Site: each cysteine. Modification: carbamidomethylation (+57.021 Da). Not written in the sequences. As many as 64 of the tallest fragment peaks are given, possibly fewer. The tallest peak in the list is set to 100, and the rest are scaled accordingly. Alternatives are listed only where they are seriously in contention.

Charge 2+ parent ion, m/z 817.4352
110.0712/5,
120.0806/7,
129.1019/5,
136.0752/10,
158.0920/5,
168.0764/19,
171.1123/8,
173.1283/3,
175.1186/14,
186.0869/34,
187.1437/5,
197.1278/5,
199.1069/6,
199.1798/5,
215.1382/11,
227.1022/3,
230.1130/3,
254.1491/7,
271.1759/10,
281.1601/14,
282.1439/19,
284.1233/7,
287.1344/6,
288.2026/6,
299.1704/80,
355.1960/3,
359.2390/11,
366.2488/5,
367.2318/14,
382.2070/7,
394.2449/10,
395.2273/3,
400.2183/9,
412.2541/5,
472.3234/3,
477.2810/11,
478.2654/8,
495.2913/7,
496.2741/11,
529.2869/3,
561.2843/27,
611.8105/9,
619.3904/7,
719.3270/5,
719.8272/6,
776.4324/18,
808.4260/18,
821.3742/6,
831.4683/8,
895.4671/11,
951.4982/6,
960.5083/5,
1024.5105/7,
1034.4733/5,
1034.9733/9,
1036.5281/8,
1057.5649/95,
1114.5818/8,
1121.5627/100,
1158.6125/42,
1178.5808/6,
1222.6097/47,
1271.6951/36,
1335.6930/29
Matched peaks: y(9) (1121.5627), y(9)-CH4SO (1057.5649), b(3) (299.1704), y(10) (1222.6097), y(10)-CH4SO (1158.6125), y(11)-CH4SO (1271.6951), b(2) (186.0869), y(11) (1335.6930), y(9)^2 (561.2843), b(3)-NH3 (282.1439), b(2)-H2O (168.0764), prec-H2O^2 (808.4260), b(3)-H2O (281.1601), y(1) (175.1186), IT internal (215.1382), y(7) (895.4671), b(5)-NH3 (496.2741), y(3) (359.2390), a(3) (271.1759), b(4)-H2O (394.2449), y(10)^2 (611.8105), y(7)-CH4SO (831.4683), GI internal (171.1123), imm(F) (120.0806), y(8) (1024.5105), b(5)-H2O (495.2913), y(5) (619.3904), y(2) (288.2026), TP internal (199.1069), a(2) (158.0920), b(4) (412.2541), IT-H2O internal (197.1278), IT-CO internal (187.1437), y(8)-CH4SO (960.5083), b(4)-NH3 (395.2273), y(4) (472.3234), PE internal (227.1022), y(9)-CH4SO^2 (529.2869)
Sequence: QGIITPEM[Oxidation]EFIAIR (confidence 0.50); QGIITPEM[Oxidation]EFIALR (confidence 0.50)
These differ only by I and L, which have the same mass.

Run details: Sample conditions: organism: microbial mat metagenome (Epsilon- and Gammaproteobacteria); material: filamentous microbial biofilm; setting: shallow-water marine gas vent, about 3 m depth; extract: total protein, Laemmli buffer and urea, in-gel trypsin digest; method: label-free nanoLC-MS/MS, C18, Q Exactive HF, data-dependent acquisition. Peptides were produced with trypsin as the protease.